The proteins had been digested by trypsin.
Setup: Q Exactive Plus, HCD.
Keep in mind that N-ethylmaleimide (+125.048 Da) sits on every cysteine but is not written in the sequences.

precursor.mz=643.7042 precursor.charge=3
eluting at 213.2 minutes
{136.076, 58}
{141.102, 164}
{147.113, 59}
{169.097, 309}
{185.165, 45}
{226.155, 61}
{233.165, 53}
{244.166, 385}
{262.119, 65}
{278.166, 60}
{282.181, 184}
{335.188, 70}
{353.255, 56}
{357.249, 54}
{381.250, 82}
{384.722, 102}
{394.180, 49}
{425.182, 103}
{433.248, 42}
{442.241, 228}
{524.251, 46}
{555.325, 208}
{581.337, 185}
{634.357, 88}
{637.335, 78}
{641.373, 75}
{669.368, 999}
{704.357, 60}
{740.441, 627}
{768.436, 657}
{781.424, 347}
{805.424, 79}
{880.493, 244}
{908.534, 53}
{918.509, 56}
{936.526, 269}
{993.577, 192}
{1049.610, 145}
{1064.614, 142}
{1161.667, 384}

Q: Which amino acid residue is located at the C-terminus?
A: Lysine, i.e. K.

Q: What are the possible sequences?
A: RGEVINVPALVFNYLPK 99%

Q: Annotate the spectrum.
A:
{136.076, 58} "imm Y"
{141.102, 164} "PA-CO internal"
{147.113, 59} "y1"
{169.097, 309} "PA internal"
{185.165, 45} "?"
{226.155, 61} "y2-H2O"
{233.165, 53} "?"
{244.166, 385} "y2"
{262.119, 65} "FN internal"
{278.166, 60} "b5^2"
{282.181, 184} "PAL internal"
{335.188, 70} "b6^2"
{353.255, 56} "?"
{357.249, 54} "y3"
{381.250, 82} "VPAL internal"
{384.722, 102} "b7^2"
{394.180, 49} "?"
{425.182, 103} "FNY internal"
{433.248, 42} "b8^2"
{442.241, 228} "b4"
{524.251, 46} "VFNY internal"
{555.325, 208} "b5"
{581.337, 185} "y10^2"
{634.357, 88} "y5"
{637.335, 78} "?"
{641.373, 75} "a6"
{669.368, 999} "b6"
{704.357, 60} "?"
{740.441, 627} "a7"
{768.436, 657} "b7"
{781.424, 347} "y6"
{805.424, 79} "?"
{880.493, 244} "y7"
{908.534, 53} "a9"
{918.509, 56} "b9-H2O"
{936.526, 269} "b9"
{993.577, 192} "y8"
{1049.610, 145} "b10"
{1064.614, 142} "y9"
{1161.667, 384} "y10"